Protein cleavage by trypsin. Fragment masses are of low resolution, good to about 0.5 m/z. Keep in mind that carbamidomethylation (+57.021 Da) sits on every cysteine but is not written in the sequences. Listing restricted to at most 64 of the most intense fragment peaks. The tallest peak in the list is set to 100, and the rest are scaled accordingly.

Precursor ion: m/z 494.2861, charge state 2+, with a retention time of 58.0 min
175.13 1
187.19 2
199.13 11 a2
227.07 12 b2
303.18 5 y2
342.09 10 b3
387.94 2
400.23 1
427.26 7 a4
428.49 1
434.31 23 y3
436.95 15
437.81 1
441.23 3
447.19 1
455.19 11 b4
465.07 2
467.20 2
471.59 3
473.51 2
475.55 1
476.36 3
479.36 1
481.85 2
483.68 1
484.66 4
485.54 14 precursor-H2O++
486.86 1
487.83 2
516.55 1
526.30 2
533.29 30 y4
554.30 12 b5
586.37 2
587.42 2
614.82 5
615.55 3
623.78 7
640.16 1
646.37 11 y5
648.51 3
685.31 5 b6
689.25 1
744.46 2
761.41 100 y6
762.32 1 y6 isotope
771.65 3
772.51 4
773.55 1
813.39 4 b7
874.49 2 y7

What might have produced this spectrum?
IIDIVMQR - secure, 99%

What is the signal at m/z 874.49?
The ion at m/z 874.49 is y7, corresponding to the last 7 residues (IDIVMQR), charge 1+.

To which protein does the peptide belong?
Kinesin-like protein KIF21B (Kif21b, Q9QXL1, Mus musculus), residues 924 to 931 (other genes whose proteins hold it: 1).

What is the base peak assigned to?
The peak at m/z 761.41 belongs to y6, i.e. the last 6 residues (DIVMQR), charge 1+.